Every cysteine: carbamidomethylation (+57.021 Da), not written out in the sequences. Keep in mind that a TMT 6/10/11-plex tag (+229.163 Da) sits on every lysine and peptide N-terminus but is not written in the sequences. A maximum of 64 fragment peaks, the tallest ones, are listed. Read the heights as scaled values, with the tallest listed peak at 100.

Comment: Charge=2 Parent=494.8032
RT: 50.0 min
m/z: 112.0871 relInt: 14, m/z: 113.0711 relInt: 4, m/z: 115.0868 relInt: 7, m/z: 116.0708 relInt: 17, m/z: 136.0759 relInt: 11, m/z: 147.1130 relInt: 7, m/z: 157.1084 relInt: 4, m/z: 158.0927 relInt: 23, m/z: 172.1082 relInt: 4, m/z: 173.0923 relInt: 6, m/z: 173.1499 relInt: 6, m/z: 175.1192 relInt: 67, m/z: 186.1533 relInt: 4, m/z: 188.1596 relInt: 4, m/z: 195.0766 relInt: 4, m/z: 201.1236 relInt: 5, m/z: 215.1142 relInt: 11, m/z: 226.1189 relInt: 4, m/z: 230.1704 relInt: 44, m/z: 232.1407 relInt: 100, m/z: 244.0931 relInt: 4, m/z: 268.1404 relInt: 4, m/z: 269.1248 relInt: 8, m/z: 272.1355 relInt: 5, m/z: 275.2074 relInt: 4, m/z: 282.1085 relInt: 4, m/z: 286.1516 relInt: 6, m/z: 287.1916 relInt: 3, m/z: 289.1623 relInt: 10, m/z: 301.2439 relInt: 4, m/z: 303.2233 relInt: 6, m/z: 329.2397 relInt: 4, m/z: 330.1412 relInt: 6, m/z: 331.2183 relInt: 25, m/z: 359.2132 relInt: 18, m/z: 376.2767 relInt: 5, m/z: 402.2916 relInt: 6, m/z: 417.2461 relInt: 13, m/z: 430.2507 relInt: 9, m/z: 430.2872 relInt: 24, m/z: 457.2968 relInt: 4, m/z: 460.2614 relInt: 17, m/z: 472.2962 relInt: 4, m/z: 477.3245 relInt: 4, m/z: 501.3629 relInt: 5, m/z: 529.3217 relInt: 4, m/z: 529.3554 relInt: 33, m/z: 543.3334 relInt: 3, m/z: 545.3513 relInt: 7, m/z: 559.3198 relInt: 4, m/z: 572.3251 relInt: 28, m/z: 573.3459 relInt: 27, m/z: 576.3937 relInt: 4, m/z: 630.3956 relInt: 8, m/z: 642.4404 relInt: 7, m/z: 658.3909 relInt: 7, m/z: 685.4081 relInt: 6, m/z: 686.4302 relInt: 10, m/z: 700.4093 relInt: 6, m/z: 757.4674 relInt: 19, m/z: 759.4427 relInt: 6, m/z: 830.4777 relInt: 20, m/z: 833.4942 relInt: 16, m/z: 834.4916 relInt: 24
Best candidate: TVVIDGR (prob. 99%)
Modified residues: only the fixed ones; Chemical formula: C40[13C]4H78N11[15N]O13; Mass error: +0.3 ppm; Intensity explained: 51%; Bonds covered: 6 of 6; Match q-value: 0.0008; Taxon: Drosophila melanogaster; Residues the ladder does not order: none
Annotation:
| m/z | ion |
|---|---|
| 232.14 | y2+ |
| 175.12 | y1+ |
| 230.17 | intact tag |
| 529.36 | b3+ |
| 331.22 | b1+ |
| 430.29 | b2+ |
| 158.09 | y1-NH3+ |
| 757.47 | b5+ |
| 112.09 | Imm-R-NH3 |
| 215.11 | y2-NH3+ |
| 658.39 | y6+ |
| 642.44 | b4+ |
| 330.14 | y3-NH3+ |
| 303.22 | a1+ |
| 402.29 | a2+ |
| 501.36 | a3+ |
| 559.32 | y5+ |
| 157.11 | y1-H2O+ |

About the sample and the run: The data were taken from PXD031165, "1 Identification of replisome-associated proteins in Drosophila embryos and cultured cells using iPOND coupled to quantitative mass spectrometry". The material is from Drosophila melanogaster. Sample details: extract: iPOND streptavidin pull-down of EdU-labelled nascent chromatin; multiplexed conditions: EdU pulse and thymidine chase replicates. The digest was prepared with trypsin. Dissociation method: HCD.